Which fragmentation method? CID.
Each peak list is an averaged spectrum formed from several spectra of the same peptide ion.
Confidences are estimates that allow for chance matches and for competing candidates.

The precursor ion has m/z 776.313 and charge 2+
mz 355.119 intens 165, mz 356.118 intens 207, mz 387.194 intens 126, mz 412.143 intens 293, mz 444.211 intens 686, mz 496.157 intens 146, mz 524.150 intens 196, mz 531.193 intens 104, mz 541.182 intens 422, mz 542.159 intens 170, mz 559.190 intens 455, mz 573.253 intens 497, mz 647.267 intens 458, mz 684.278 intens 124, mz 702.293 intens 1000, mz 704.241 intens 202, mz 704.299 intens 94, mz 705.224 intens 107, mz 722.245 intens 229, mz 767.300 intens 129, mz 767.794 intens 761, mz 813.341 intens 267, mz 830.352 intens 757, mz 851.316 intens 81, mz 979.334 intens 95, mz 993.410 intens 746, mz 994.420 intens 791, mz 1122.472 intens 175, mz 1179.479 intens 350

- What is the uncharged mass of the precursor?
  Applying (m/z − 1.00728) × 2 yields 1550.611 Da.

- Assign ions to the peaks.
    387.194 y(3) +PDR
  444.211 y(4) +G
  573.253 y(5) +E
  702.293 y(6) +E
  830.352 y(7) +Q
  993.410 y(8) +Y
  1122.472 y(9) +E
  1179.479 y(10) +G
  647.267 y(11)++ +N
  559.190 b(5)
  722.245 b(6) +Y
  979.334 b(8) +QE
  684.278 y(6)-H2O
  813.341 y(7)-NH3
  355.119 b(3)-H2O
  412.143 b(4)-H2O
  541.182 b(5)-H2O
  542.159 b(5)-NH3
  704.241 b(6)-H2O
  705.224 b(6)-NH3
  531.193 a(5)
  767.300 prec-H2O++
  767.794 prec-NH3++
  994.420 y(8) M+1

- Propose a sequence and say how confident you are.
  1) EENGEYQEEGPDR (prob. 0.99)

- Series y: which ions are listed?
  y3, y4, y5, y6, y7, y8, y9, y10 and y11.

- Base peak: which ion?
  The signal at m/z 702.293 is annotated y(6): the last 6 residues (EEGPDR), charge 1+.

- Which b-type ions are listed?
  b5, b6 and b8.

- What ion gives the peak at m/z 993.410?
  That's y(8) at m/z 993.410, in other words the last 8 residues (YQEEGPDR), charge 1+.